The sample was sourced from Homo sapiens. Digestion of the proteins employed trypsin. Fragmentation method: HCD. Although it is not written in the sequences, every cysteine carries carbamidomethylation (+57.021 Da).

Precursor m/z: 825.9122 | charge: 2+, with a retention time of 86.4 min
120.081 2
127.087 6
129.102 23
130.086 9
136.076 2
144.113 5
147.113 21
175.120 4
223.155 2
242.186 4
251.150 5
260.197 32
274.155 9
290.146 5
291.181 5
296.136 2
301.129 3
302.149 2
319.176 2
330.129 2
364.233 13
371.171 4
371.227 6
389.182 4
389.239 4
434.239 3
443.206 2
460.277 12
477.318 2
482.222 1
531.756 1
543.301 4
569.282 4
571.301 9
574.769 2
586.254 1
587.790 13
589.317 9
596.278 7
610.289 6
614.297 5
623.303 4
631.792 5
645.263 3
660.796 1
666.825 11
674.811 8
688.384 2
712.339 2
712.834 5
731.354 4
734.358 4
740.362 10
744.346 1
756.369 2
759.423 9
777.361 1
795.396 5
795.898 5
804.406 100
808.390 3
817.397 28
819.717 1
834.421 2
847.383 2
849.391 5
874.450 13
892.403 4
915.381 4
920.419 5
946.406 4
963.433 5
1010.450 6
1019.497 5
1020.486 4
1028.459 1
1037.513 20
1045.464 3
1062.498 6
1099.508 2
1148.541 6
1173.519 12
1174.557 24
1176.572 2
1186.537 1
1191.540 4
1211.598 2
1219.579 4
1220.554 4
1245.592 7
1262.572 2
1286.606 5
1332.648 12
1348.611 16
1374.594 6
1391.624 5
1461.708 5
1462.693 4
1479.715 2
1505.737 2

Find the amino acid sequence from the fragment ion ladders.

In neutral form, the 2+ precursor at m/z 825.9122 has a mass of 1649.810 Da.

From a start of water plus a proton (19.018), the y ions read from the C-terminal end:
y1 147.113: +128.095 = K
y2 260.197: +113.084 = L/I
y3 389.239: +129.042 = E
y4 460.277: +71.038 = A
y5 589.317: +129.040 = E
y6 688.384: +99.067 = V
y7 759.423: +71.039 = A
y8 874.450: +115.027 = D
y9 1037.513: +163.063 = Y
y10 1174.557: +137.044 = H
y11 1245.592: +71.035 = A
MH+ - last y ion: 405.23 = unidentified residues

b series, read from the N-terminus, beginning at a proton (1.007):
b? 319.176: +318.169 = unidentified residues
b? 614.297: +295.121 = unidentified residues
b? 777.361: +163.064 = Y
b? 892.403: +115.042 = D
b? 963.433: +71.030 = A
b? 1062.498: +99.065 = V
b? 1191.540: +129.042 = E
b? 1262.572: +71.032 = A
b? 1391.624: +129.052 = E
(MH+ - H2O) less the final b ion: 241.18 = possibly K + L/I

b 319.176 plus y 1245.592 differs from the neutral mass plus two protons by 87.06 = S

These steps get as far as (318.169 Da)SAHYDAVEAELK, leaving the gaps open. Any L could be I.

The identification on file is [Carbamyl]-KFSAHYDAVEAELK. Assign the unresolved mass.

318.169 = [Carbamyl]-KF (calculated 318.169)
Calculated mass 1649.805 Da; observed 1649.810 Da.

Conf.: very high, 99%
Peak labels: 260.20 -> y2+, 817.40 -> precursor-NH3++, 1174.56 -> y10+, 129.10 -> y1-H2O+, 147.11 -> y1+, 1037.51 -> y9+, 587.79 -> y10++, 874.45 -> y8+, 1173.52 -> b10-H2O+, 1332.65 -> y12+, 460.28 -> y4+, 666.83 -> y12++, 740.36 -> y13++, 571.30 -> y5-H2O+, 759.42 -> y7+, 130.09 -> y1-NH3+, 589.32 -> y5+, 1245.59 -> y11+, 596.28 -> b10++, 371.23 -> y3-H2O+, 1062.50 -> b9+, 1374.59 -> b12-NH3+, 1019.50 -> y9-H2O+, 1391.62 -> b12+, 963.43 -> b8+, 1461.71 -> y13-H2O+, 614.30 -> b5+, 631.79 -> b11++, 291.18 -> a2+, 144.11 -> a1+, 1191.54 -> b10+, 1462.69 -> y13-NH3+, 242.19 -> y2-H2O+, 731.35 -> y13-H2O++, 1020.49 -> y9-NH3+, 389.24 -> y3+, 892.40 -> b7+, 946.41 -> b8-NH3+, 623.30 -> y11++, 389.18 -> b3-NH3+, 301.13 -> int(HY), 1045.46 -> b9-NH3+, 688.38 -> y6+, 120.08 -> imm F, 319.18 -> b2+, 296.14 -> int(SAH), 302.15 -> b2-NH3+, 136.08 -> imm Y, 1479.72 -> y13+, 1262.57 -> b11+, 330.13 -> int(EAE), 443.21 -> int(FSAH), 777.36 -> b6+, 482.22 -> b8++, 531.76 -> b9++, 744.35 -> b13-NH3++